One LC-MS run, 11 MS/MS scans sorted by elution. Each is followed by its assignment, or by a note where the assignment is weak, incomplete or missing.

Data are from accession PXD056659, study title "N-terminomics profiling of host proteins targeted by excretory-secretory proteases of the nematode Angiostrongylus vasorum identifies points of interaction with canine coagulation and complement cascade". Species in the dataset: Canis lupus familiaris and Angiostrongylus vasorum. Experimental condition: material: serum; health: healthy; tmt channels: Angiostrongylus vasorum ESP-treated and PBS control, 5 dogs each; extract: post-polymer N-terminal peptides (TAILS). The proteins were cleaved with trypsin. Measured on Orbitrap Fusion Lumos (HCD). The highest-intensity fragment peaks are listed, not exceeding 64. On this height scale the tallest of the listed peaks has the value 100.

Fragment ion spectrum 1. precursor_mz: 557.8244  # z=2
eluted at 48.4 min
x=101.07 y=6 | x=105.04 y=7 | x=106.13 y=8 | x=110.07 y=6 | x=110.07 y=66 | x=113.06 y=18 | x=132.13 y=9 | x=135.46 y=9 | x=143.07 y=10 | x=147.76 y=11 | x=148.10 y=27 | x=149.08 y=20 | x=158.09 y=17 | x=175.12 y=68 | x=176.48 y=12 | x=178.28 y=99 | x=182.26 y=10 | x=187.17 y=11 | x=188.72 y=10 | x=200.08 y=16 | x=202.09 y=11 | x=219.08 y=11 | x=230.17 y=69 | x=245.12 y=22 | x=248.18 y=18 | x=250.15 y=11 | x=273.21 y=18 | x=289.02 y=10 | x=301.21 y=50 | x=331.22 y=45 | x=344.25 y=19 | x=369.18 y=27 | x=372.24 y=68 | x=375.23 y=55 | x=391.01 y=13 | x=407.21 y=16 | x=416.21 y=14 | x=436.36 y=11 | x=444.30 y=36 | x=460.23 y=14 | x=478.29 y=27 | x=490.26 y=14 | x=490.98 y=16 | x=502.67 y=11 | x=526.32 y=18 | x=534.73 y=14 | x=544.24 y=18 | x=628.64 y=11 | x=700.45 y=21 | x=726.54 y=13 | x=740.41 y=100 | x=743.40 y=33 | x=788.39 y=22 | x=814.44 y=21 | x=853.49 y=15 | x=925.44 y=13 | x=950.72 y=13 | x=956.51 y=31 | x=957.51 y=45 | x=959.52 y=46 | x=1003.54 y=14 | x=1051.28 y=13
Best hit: [TMT6plex]-AAPGVDLSR
Estimated probability: 0.99
Runners-up: none close
Calculated mass: 1113.6345 Da; Measured neutral mass: 1113.634 Da
Identified fragments: b6 at 740.41, whole tag at 230.17, y1 at 175.12, b2 at 372.24, y3 at 375.23, b1 at 301.21, y7 at 743.40, int PGVD at 369.18, y2-NH3 at 245.12, y8 at 814.44, a2 at 344.25, b4 at 526.32, a1 at 273.21, y1-NH3 at 158.09, b7 at 853.49, y4 at 490.26

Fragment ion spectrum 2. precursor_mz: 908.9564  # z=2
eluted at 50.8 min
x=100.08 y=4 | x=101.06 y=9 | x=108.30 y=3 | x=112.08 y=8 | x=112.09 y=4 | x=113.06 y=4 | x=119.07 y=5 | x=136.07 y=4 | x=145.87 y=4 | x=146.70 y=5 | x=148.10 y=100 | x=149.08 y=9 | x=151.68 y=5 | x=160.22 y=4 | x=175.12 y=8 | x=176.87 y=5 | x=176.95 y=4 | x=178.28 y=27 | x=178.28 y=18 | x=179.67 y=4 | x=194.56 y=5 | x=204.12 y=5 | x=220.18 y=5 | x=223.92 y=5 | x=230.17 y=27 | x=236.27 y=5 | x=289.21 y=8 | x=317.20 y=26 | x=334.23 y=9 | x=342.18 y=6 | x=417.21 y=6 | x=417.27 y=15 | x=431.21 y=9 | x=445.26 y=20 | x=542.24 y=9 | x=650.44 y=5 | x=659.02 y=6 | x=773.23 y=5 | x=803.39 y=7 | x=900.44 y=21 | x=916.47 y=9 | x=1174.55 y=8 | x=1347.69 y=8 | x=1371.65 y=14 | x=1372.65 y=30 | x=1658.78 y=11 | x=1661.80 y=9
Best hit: [TMT6plex]-SQPTC[Carbamidomethyl]LPVC[Carbamidomethyl]GQPSR as its M+1 isotope
Estimated probability: 0.75
Runners-up: anything else (0.25)
Measured neutral mass: 1815.898 Da (M+1 peak)
Identified fragments: y12 isotope at 1372.65, whole tag at 230.17, b1 at 317.20, y8 at 900.44, b2 at 445.26, a2 at 417.27, y12 at 1371.65, b6 at 916.47, int PVC[Carbamidomethyl]GQ at 542.24, a1 at 289.21, y1 at 175.12, b5 at 803.39, y3-NH3 at 342.18, Imm-R-NH3 at 112.09

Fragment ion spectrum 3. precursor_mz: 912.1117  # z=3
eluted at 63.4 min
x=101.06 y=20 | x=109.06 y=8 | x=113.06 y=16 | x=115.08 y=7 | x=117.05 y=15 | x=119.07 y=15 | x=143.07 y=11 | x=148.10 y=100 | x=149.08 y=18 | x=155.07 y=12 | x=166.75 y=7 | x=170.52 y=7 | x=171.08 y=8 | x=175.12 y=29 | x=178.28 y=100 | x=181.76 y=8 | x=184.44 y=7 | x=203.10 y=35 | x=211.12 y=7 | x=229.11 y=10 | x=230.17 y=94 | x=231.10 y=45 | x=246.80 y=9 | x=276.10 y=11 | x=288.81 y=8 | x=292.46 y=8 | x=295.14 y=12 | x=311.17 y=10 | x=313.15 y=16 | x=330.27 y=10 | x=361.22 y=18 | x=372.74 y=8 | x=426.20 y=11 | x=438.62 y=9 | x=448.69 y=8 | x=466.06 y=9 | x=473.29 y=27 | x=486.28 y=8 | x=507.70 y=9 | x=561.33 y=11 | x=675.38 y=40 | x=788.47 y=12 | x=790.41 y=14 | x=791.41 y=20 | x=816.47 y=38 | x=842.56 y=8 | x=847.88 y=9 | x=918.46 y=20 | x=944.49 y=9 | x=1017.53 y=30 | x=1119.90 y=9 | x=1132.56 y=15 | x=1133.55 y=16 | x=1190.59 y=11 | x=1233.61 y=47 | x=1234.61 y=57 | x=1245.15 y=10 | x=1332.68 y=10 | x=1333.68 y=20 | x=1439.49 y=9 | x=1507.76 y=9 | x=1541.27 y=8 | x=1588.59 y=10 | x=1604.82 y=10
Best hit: [TMT6plex]-EIDK[Succinyl]PSQM[Oxidation]QVTDVQDNSISVR
Estimated probability: 0.90
Runners-up: none close
Calculated mass: 2733.3330 Da; Measured neutral mass: 2733.313 Da
Identified fragments: whole tag at 230.17, y11 isotope at 1234.61, y11 at 1233.61, y6 at 675.38, y9 at 1017.53, y1 at 175.12, y8 at 918.46, y3 at 361.22, y10 at 1132.56, y7 at 790.41, y5 at 561.33, y12 at 1332.68

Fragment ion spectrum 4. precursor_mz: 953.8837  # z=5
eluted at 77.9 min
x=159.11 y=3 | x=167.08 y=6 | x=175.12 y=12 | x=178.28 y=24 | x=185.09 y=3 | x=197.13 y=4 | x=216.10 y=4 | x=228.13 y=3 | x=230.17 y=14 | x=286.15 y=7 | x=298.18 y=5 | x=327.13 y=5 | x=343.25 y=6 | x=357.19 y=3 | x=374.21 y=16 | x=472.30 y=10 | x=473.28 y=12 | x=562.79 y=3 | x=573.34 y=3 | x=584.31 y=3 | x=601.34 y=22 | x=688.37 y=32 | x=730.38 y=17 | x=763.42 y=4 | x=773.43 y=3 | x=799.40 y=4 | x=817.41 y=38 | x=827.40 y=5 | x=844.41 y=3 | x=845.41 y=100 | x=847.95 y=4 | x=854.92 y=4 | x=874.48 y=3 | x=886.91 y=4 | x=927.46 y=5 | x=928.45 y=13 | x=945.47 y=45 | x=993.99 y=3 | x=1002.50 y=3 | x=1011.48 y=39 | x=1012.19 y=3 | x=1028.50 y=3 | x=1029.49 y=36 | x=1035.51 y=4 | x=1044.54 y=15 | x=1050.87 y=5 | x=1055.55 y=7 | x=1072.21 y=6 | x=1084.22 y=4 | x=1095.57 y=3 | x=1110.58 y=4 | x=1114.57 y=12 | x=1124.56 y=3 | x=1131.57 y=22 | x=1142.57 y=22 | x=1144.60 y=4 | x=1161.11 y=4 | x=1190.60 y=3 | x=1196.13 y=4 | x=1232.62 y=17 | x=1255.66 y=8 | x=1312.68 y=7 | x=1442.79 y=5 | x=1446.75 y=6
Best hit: [TMT6plex]-ALEEEDPSLLGLMQGYMQHATK[TMT6plex]TAQ[Deamidated]DTLTSVQESQVAQR as its M+2 isotope
Estimated probability: 0.50
Runners-up: [TMT6plex]-ALEEEDPSLLGLMQ[Deamidated]GYMQHATK[TMT6plex]TAQDTLTSVQESQVAQR as its M+2 isotope (0.15); [TMT6plex]-ALEEEDPSLLGLMQGYMQ[Deamidated]HATK[TMT6plex]TAQDTLTSVQESQVAQR as its M+2 isotope (0.15); [TMT6plex]-ALEEEDPSLLGLMQGYMQHATK[TMT6plex]TAQDTLTSVQESQVAQR as its M+3 isotope (0.05)
Protein: Apolipoprotein C-III (APOC3, P12279); Measured neutral mass: 4764.382 Da (M+2 peak)
Identified fragments (first sequence): y8 at 945.47, y7 at 817.41, y6 at 688.37, y5 at 601.34, y10 at 1131.57, y11 at 1232.62, y3 at 374.21, y9 at 1044.54, whole tag at 230.17, y8-NH3 at 928.45, y4 at 473.28, y1 at 175.12, y2-NH3 at 286.15, y13 at 1446.75, y8-H2O at 927.46, int PSL at 298.18, y7-H2O at 799.40, y19++ at 1161.11, y18++ at 1110.58, y5-NH3 at 584.31, y3-NH3 at 357.19

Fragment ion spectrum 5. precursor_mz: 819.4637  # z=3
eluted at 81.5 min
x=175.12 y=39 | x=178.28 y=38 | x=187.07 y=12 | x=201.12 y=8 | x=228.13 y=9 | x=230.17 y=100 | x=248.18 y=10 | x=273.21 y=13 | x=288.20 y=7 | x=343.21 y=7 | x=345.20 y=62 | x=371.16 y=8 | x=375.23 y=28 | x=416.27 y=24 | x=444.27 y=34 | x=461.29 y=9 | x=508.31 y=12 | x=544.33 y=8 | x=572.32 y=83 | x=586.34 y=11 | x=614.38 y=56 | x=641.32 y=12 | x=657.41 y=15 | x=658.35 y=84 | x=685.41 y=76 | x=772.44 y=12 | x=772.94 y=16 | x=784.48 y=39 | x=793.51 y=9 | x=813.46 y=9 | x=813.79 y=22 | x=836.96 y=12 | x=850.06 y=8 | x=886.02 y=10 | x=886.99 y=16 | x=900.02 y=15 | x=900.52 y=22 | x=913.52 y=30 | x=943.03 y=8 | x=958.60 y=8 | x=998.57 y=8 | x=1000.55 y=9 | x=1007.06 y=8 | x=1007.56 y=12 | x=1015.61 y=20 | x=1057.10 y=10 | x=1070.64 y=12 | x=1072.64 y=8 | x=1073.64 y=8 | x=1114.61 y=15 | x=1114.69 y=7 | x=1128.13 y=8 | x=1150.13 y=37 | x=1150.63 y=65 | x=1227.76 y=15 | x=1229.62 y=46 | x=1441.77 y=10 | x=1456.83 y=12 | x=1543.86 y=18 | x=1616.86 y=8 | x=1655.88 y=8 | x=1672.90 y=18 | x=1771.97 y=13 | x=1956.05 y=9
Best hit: [TMT6plex]-EVQVVESGEDLVK[TMT6plex]PGGSLR
Estimated probability: 0.40
Runners-up: anything else (0.60)
Measured neutral mass: 2455.369 Da
Identified fragments: whole tag at 230.17, b4 at 685.41, y1 at 175.12, b5 at 784.48, b6 at 913.52, y3 at 375.23, prec-NH3+++ at 813.79, y14 at 1672.90, y13 at 1543.86, y13++ isotope at 772.94, a4 at 657.41, y15 at 1771.97, y13++ at 772.44, y14++ at 836.96, y12 at 1456.83, b3 at 586.34, prec-H2O+++ at 813.46, b7 at 1000.55, y14-NH3 at 1655.88, y2 at 288.20

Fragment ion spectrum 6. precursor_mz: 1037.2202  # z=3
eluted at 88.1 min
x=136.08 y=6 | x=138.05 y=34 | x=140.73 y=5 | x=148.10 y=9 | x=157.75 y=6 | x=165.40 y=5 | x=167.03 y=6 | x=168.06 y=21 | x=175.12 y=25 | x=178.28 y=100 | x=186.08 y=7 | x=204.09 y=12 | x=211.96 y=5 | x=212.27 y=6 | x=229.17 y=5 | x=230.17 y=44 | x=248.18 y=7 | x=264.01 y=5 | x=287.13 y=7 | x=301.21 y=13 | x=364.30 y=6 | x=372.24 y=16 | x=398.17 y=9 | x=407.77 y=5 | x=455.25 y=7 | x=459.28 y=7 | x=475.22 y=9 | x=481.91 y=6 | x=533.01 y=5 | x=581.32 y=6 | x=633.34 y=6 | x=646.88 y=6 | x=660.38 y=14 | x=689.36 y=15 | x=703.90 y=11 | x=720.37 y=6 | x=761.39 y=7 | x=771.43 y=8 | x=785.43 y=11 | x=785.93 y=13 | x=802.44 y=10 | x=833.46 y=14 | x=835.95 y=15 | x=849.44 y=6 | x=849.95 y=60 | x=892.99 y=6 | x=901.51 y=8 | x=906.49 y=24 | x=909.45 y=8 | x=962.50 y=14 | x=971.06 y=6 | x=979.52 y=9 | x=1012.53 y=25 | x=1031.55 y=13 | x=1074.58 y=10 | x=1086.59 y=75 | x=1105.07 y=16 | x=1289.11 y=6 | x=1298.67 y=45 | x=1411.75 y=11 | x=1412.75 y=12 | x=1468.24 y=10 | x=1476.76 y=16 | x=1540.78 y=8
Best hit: [TMT6plex]-AASSSSLEK[TMT6plex]SYELPDGQVITIGNER
Estimated probability: 0.99
Runners-up: none close
Calculated mass: 3108.6345 Da; Measured neutral mass: 3108.639 Da
Identified fragments: y10 at 1086.59, b12++ at 849.95, y12 at 1298.67, whole tag at 230.17, y1 at 175.12, b15++ at 1012.53, b13++ at 906.49, b2 at 372.24, b17++ at 1105.07, y6 at 689.36, b8 at 962.50, b7 at 833.46, b9++ at 660.38, b1 at 301.21, prec-NH3+++ at 1031.55, b11++ isotope at 785.93, y13 isotope at 1412.75, b11++ at 785.43, y13 at 1411.75, b10++ at 703.90, y7 at 802.44, y17++ at 1074.58, int PDGQ at 398.17, y4 at 475.22, y14 at 1540.78, y8 at 901.51, b3 at 459.28, y2-NH3 at 287.13, b5 at 633.34, b6 at 720.37, Imm-Y at 136.08

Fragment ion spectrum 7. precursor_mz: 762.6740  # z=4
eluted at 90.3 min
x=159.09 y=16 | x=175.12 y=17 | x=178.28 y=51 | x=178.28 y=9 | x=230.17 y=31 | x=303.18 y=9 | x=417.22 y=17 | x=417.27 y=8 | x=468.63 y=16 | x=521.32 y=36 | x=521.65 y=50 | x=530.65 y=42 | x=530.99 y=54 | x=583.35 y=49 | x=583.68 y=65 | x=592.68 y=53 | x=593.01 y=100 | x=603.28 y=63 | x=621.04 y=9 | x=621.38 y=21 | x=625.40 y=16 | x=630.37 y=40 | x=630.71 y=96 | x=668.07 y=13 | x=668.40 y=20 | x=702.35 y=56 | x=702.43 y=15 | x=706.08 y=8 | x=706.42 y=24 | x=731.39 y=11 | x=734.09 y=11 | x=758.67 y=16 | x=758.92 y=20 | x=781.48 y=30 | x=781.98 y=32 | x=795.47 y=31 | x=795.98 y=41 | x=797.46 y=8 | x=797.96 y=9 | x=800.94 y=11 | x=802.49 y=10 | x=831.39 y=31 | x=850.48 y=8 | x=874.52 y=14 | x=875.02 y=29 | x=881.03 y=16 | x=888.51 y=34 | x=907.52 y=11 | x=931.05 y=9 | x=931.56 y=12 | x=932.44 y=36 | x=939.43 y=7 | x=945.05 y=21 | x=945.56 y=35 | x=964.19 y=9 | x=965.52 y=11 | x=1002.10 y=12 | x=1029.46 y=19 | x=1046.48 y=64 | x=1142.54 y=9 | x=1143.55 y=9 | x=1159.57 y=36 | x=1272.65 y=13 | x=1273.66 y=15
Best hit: [TMT6plex]-MK[TMT6plex]SSK[TMT6plex]PGWWLLNTEVGENQR
Estimated probability: 0.99
Runners-up: none close
Calculated mass: 3046.6631 Da; Measured neutral mass: 3046.667 Da
Identified fragments: b9+++ isotope at 593.01, y9 at 1046.48, y5 at 603.28, y6 at 702.35, b8+++ isotope at 530.99, b9+++ at 592.68, b8+++ at 530.65, b8++ isotope at 795.98, b10+++ at 630.37, y8 at 932.44, y10 at 1159.57, b10++ isotope at 945.56, b9++ at 888.51, whole tag at 230.17, b8++ at 795.47, y7 at 831.39, b10++ at 945.05, b11+++ isotope at 668.40, y9-NH3 at 1029.46, y1 at 175.12, y3 at 417.22, b5++ at 625.40, Imm-W at 159.09, b7+++ at 468.63, y11 isotope at 1273.66, b7++ at 702.43, b4-H2O at 874.52, y11 at 1272.65, b11+++ at 668.07, y10-NH3 isotope at 1143.55, y10-NH3 at 1142.54, y2 at 303.18, b12+++ at 706.08, b5+++ at 417.27

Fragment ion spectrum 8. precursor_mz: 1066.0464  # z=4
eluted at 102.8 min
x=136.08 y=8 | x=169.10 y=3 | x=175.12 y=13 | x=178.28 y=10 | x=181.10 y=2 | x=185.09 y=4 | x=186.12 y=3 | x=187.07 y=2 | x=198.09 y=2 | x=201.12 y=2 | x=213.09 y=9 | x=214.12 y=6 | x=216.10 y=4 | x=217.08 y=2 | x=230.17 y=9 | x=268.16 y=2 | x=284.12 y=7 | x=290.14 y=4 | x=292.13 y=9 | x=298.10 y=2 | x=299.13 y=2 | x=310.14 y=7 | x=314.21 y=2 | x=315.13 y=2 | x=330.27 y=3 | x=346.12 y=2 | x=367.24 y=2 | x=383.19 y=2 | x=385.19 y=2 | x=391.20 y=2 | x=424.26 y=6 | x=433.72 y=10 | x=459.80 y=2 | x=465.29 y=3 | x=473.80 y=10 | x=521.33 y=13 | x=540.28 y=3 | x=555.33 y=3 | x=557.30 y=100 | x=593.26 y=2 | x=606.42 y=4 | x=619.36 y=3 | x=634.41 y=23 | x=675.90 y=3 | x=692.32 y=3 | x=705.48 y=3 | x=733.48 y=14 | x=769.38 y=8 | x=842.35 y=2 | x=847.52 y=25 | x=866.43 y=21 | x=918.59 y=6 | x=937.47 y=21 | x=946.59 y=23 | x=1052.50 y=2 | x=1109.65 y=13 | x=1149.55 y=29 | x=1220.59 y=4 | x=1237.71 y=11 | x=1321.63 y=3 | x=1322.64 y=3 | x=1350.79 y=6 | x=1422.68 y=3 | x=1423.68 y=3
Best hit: K[TMT6plex]YIVNVYQISEEGEQSLILSTSQTTAPDAPPDPAVDR
Estimated probability: 0.99
Runners-up: none close
Calculated mass: 4260.1641 Da; Protein: Fibronectin (FN1, Q28275); Measured neutral mass: 4260.156 Da
Identified fragments: y5 at 557.30, y11 at 1149.55, b5 at 847.52, b3 at 634.41, b6 at 946.59, y8 at 866.43, y9 at 937.47, b4 at 733.48, b2 at 521.33, y1 at 175.12, b7 at 1109.65, b8 at 1237.71, b6++ at 473.80, y8++ at 433.72, int YQ at 292.13, int PD at 213.09, whole tag at 230.17, y7 at 769.38, Imm-Y at 136.08, int APD at 284.12, int PPD at 310.14, int VN at 214.12, b5++ at 424.26, b9 at 1350.79, a6 at 918.59, y12 at 1220.59, y2 at 290.14, int PD-CO at 185.09, a3 at 606.42, int QS at 216.10, y13 isotope at 1322.64, y5-NH3 at 540.28, int VN-CO at 186.12, y13 at 1321.63, a1 at 330.27, a4 at 705.48, int AP at 169.10, b6-NH3++ at 465.29, y14 isotope at 1423.68, b8++ at 619.36, b9++ at 675.90, y14 at 1422.68, b7++ at 555.33, int SE at 217.08, int IS at 201.12, b4++ at 367.24, y10 at 1052.50, int SLI at 314.21, int QS-H2O at 198.09, int DPAV at 383.19, int SEE at 346.12, int VYQ at 391.20, int EG at 187.07, y7++ at 385.19, int GEQ at 315.13, int PAV at 268.16, int PDAPPD at 593.26

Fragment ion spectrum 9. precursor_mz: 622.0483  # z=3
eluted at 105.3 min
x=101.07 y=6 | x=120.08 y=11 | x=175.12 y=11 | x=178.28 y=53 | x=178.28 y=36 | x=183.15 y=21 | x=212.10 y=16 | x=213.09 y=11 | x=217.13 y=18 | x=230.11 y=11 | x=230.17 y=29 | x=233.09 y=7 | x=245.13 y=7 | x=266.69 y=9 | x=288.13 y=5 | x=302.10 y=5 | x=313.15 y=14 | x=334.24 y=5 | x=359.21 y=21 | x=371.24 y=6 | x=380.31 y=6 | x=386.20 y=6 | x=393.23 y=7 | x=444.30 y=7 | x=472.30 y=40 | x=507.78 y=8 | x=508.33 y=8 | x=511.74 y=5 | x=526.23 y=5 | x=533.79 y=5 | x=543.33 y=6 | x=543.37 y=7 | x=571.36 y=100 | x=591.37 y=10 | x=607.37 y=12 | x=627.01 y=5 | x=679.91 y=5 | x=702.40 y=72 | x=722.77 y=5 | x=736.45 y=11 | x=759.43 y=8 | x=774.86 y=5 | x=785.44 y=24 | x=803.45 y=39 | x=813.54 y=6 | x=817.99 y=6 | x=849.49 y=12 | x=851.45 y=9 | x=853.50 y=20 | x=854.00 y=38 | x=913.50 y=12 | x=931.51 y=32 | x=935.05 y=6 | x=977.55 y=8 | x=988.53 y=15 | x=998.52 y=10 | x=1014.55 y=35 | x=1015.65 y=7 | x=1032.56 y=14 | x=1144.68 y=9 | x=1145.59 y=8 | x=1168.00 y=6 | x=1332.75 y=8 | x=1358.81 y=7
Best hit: [TMT6plex]-YLTIEQLLEK[TMT6plex]R
Estimated probability: 0.85
Runners-up: anything else (0.15)
Calculated mass: 1863.1235 Da; Protein: Inter-alpha-trypsin inhibitor heavy chain H3 (ITIH3, A0A8P0SJ97); Measured neutral mass: 1863.123 Da
Identified fragments: whole tag at 230.17, b3 at 607.37, b5 at 849.49, y1 at 175.12, y10++ at 736.45, y7 at 1144.68, y2++ at 266.69, y6++ at 508.33, b9 at 1332.75, b6 at 977.55, y5++ at 444.30, y6 at 1015.65, y9 at 1358.81, Imm-Q at 101.07, y9++ at 679.91

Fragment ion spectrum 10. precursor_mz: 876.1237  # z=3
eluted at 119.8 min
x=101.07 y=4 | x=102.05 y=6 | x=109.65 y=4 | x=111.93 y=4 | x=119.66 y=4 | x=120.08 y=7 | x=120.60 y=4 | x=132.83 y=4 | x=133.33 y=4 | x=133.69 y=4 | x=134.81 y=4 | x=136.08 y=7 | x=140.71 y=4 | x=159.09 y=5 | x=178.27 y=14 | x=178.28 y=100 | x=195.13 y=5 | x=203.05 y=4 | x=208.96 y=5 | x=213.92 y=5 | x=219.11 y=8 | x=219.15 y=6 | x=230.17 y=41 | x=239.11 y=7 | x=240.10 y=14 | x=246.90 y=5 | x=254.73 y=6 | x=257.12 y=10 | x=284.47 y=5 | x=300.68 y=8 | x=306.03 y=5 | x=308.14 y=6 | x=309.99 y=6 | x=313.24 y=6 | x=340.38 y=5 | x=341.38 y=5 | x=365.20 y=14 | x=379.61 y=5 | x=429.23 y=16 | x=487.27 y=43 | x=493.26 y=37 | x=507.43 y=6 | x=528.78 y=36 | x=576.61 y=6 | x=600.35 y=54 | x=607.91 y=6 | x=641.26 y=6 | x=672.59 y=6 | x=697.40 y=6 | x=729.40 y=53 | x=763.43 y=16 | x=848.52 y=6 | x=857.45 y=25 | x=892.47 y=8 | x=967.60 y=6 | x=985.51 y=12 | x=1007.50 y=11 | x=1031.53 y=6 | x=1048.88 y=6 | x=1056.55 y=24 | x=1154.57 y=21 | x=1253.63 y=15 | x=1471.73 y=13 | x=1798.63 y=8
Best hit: [TMT6plex]-AADIEQQAVFAVFDENK[TMT6plex]SW
Estimated probability: 0.99
Runners-up: none close
Calculated mass: 2625.3481 Da; Measured neutral mass: 2625.349 Da
Identified fragments: b4 at 600.35, b5 at 729.40, b3 at 487.27, whole tag at 230.17, b6 at 857.45, b8 at 1056.55, y7 at 1154.57, y4 at 763.43, y8 at 1253.63, y10 at 1471.73, b7 at 985.51, y6 at 1007.50, y5 at 892.47, Imm-F at 120.08, Imm-E at 102.05, Imm-W at 159.09, Imm-Q at 101.07

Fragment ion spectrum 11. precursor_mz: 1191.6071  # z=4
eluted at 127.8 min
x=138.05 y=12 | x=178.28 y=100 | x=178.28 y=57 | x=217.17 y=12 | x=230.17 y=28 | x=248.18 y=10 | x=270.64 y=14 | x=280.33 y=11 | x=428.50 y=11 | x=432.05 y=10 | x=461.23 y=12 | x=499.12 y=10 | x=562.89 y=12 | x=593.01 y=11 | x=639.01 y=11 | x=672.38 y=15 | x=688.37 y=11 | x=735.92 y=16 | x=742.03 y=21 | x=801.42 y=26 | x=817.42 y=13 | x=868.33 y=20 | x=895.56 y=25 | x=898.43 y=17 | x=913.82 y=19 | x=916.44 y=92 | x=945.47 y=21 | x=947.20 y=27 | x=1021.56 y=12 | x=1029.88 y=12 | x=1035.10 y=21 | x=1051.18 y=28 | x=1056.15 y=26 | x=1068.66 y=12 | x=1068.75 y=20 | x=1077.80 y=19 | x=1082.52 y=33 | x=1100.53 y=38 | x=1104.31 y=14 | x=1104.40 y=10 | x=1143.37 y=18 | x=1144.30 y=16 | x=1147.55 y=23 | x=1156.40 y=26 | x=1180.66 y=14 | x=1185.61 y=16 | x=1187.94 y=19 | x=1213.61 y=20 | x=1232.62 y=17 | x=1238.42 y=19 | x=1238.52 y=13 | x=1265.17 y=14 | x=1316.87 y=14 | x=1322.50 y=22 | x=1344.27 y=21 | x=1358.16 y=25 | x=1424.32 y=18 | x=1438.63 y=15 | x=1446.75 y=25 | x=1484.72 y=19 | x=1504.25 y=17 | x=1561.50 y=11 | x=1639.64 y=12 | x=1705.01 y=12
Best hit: [TMT6plex]-ALEEEDPSLLGLMQGYMQHATK[TMT6plex]TAQDTLTSVQESQVAQR as its M+1 isotope
Estimated probability: 0.85
Runners-up: anything else (0.15)
Calculated mass: 4761.3995 Da; Protein: Apolipoprotein C-III (APOC3, P12279); Measured neutral mass: 4762.399 Da (M+1 peak)
Identified fragments: b6 at 916.44, b8 at 1100.53, b8-H2O at 1082.52, whole tag at 230.17, b5 at 801.42, y13 at 1446.75, y8 at 945.47, b9 at 1213.61, y11 at 1232.62, y25++ at 1504.25, b6-H2O at 898.43, a9 at 1185.61, b4 at 672.38, y7 at 817.42, y6 at 688.37